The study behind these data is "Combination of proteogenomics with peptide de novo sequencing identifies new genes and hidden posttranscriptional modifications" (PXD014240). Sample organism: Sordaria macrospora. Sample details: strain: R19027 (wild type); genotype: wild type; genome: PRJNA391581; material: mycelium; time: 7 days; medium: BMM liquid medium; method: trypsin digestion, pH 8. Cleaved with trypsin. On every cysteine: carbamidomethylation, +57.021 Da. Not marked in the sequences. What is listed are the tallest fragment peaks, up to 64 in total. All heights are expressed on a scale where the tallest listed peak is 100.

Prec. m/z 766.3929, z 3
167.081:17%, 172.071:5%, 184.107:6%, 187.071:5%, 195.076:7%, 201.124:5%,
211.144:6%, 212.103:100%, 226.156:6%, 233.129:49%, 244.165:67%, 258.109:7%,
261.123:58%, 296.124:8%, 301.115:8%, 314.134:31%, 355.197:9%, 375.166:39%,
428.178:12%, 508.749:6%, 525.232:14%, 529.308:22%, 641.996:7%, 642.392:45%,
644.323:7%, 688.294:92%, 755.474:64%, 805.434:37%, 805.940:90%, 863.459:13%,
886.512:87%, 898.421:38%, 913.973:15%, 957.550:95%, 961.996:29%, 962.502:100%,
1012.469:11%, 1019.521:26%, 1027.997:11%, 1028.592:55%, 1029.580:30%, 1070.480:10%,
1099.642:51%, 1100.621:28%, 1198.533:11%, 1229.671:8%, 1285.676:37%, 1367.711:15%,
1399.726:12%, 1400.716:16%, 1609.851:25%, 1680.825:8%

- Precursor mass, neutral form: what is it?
  In daltons, 2296.157, from (m/z − 1.00728) × 3.

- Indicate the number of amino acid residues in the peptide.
  Residues: 21.

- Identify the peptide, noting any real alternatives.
  YPNPTDPLNGEAAAMLLREPK (very high)

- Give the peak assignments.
  int. NG 172.071 | int. PN-CO 184.107 | int. GE 187.071 | int. PL 211.144 | int. PN 212.103 | a2 233.129 | y2 244.165 | int. GEA 258.109 | b2 261.123 | int. PTD-H2O 296.124 | int. NGE 301.115 | int. PTD 314.134 | y3-H2O 355.197 | b3 375.166 | int. NPTD 428.178 | y4 529.308 | y5 642.392 | b6 688.294 | y6 755.474 | y15++ 805.434 | y7 886.512 | b8 898.421 | y8 957.550 | y18++ 961.996 | b9 1012.469 | y9 1028.592 | y10 1099.642 | b11 1198.533 | y12 1285.676 | y13 1399.726 | y15 1609.851

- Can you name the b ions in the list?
  b2, b3, b6, b8, b9 and b11.

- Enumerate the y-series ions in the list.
  y2, y4, y5, y6, y7, y8, y9, y10, y12, y13, y15 and y18.

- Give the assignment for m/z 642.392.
  m/z 642.392 is assigned as y5, that is, the last 5 residues (LREPK), charge 1+.